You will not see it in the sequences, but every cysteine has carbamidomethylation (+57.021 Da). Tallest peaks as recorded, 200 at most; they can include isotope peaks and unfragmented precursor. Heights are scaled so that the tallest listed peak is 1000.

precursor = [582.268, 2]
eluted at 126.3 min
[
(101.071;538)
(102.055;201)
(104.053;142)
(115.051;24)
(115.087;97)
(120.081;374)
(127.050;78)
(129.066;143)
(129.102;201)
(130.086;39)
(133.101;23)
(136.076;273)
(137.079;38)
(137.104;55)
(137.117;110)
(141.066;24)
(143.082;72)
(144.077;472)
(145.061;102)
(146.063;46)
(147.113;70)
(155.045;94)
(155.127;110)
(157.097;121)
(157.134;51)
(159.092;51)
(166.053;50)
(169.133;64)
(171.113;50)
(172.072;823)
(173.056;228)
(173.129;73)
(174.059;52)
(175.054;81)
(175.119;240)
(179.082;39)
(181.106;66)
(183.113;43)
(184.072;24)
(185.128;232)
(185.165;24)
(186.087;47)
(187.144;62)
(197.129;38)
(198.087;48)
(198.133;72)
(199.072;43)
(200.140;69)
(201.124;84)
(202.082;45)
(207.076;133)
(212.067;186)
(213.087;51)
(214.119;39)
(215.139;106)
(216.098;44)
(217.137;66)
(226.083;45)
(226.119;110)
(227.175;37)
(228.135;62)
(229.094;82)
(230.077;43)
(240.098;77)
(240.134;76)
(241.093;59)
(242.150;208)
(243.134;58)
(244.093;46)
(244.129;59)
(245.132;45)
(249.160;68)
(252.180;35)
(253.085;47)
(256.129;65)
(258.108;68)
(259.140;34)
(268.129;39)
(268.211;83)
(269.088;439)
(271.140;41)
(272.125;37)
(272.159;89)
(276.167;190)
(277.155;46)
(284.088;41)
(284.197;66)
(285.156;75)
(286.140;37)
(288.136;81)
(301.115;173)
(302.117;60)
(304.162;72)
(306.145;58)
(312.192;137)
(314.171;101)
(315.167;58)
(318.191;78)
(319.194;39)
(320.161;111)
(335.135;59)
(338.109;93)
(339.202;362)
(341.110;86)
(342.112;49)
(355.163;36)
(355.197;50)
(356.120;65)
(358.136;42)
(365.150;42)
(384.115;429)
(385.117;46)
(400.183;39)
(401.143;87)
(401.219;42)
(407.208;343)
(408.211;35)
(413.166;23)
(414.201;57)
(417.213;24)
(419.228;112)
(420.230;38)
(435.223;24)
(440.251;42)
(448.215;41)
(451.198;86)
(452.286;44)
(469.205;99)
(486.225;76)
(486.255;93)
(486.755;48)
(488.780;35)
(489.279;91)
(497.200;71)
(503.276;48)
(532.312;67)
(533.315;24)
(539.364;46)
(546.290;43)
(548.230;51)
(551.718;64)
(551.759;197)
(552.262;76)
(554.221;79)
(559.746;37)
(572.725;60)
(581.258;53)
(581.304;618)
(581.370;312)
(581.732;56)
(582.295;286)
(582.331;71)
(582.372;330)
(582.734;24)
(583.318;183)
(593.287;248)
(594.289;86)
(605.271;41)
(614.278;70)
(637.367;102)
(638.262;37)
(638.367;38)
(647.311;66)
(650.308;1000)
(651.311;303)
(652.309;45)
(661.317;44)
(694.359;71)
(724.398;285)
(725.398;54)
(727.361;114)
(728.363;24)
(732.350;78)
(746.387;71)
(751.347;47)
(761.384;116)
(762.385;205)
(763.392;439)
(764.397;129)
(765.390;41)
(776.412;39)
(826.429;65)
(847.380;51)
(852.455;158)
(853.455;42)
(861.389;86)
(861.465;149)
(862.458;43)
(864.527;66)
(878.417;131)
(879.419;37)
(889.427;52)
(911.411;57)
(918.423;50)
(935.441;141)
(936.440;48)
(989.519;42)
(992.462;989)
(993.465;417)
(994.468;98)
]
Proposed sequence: (carb)-QGGDLGWMTR
Estimated confidence: very strong
Formula: C48H74N16O16S; Share of listed intensity explained: 41%; Bond coverage: 9 of 9; Organism: Homo sapiens; Measured neutral mass: 1162.521 Da; Order taken from the database: none
Identified fragments: 175.12 y1 | 276.17 y2 | 407.21 y3 | 593.29 y4 | 650.31 y5 | 763.39 y6 | 878.42 y7 | 935.44 y8 | 992.46 y9 | 172.07 b1 | 229.09 b2 | 401.14 b4 | 259.14 y2-NH3 | 861.39 y7-NH3 | 918.42 y8-NH3 | 212.07 b2-NH3 | 269.09 b3-NH3 | 384.12 b4-NH3 | 497.20 b5-NH3 | 554.22 b6-NH3 | 144.08 a1 | 115.05 internal-GG | 145.06 internal-GD-CO | 171.11 internal-LG | 173.06 internal-GD | 230.08 internal-GGD | 286.14 internal-GDL | 101.07 imm. Q | 104.05 imm. M | 159.09 imm. W | 174.06 internal-GD 13C | 385.12 b4-NH3 13C | 408.21 y3 13C | 594.29 y4 13C | 651.31 y5 13C | 652.31 y5 13C2 | 764.40 y6 13C | 879.42 y7 13C | 936.44 y8 13C | 993.47 y9 13C | 994.47 y9 13C2

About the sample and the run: In terms of species, the sample is from Homo sapiens. The sample: material: cells; strain: 143B.TK- and its rho0 derivative (mixed); method: SILAC labelling, Q Exactive; silac mix: rho0 cells versus parental 143B.TK- cells. Proteins were cut into peptides with trypsin. Fragmentation by HCD.